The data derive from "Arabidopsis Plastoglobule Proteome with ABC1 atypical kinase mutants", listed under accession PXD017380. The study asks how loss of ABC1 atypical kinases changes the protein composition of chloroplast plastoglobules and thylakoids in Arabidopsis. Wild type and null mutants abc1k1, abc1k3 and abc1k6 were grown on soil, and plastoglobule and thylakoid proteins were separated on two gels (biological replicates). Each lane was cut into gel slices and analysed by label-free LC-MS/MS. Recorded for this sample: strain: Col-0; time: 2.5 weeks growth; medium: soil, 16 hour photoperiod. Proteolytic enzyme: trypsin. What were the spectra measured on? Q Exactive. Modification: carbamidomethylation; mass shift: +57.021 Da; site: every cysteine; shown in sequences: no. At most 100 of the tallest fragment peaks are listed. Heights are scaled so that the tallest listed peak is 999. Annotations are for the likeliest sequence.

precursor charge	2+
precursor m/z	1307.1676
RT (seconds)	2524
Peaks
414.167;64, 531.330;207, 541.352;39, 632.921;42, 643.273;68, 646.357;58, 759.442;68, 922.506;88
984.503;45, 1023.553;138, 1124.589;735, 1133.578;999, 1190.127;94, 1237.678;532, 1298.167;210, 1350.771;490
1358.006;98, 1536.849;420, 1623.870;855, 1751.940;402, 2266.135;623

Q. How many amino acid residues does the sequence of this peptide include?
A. It contains 22 residues.

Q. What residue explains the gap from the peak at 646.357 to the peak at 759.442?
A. A difference of 113.085 is observed; it matches leucine or isoleucine (L/I), residue mass 113.084.

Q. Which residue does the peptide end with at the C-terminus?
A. Residue: arginine (R).

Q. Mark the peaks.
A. 1133.578 is y19(2+); 1623.870 is y13; 1124.589 is y9; 2266.135 is y19; 1237.678 is y10; 1350.771 is y11; 1536.849 is y12; 1751.940 is y14; 1298.167 is precursor-H2O(2+); 531.330 is y4; 1023.553 is y8; 1190.127 is y20(2+); 922.506 is y7; 643.273 is int PSDNTQ; 759.442 is y6; 414.167 is int PSDN; 646.357 is y5

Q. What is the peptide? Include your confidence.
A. {"FSLPSDNTQSWLLTTYLDKDLR": 0.99}

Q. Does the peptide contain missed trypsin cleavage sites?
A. Yes: after K19 (1 in all).

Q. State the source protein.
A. Probable plastid-lipid-associated protein 1, chloroplastic (PAP1, O81439), residues 275 to 296; it is shared, with other genes numbering 2.